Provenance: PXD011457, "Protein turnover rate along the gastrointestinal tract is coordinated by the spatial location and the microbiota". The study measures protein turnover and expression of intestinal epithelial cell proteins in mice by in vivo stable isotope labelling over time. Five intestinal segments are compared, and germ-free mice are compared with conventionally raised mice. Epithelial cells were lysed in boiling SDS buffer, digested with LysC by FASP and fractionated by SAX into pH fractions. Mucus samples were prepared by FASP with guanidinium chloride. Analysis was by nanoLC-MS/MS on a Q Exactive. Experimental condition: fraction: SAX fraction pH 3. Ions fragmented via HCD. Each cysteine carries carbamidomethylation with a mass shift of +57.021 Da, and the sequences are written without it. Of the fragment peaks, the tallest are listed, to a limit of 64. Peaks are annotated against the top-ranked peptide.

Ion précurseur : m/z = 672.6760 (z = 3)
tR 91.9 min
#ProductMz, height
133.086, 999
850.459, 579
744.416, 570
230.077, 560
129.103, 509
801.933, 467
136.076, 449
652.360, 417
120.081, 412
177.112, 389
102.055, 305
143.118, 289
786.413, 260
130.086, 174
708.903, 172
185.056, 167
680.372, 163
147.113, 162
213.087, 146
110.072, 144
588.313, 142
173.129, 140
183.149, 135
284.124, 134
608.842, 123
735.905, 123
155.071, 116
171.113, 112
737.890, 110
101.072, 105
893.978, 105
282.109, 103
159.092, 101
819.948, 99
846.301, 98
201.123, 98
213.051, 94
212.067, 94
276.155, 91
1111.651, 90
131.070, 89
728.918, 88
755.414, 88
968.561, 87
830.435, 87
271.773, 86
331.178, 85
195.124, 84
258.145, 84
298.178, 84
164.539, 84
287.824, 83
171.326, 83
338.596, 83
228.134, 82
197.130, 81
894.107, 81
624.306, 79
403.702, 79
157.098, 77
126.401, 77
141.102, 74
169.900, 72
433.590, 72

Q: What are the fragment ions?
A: 102.055 (E immonium), 129.103 (y1-H2O), 130.086 (y1-NH3), 147.113 (y1), 159.092 (W immonium), 212.067 (b2-H2O), 213.051 (b2-NH3), 230.077 (b2), 284.124 (internal PDA), 608.842 (y9(2+)), 652.360 (y10(2+)), 708.903 (y11(2+)), 735.905 (y12-NH3(2+)), 744.416 (y12(2+)), 801.933 (y13(2+)), 850.459 (y14(2+)), 893.978 (y15(2+))

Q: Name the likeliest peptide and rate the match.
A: DNSPDALSSWEELLRRK
Probability: 99%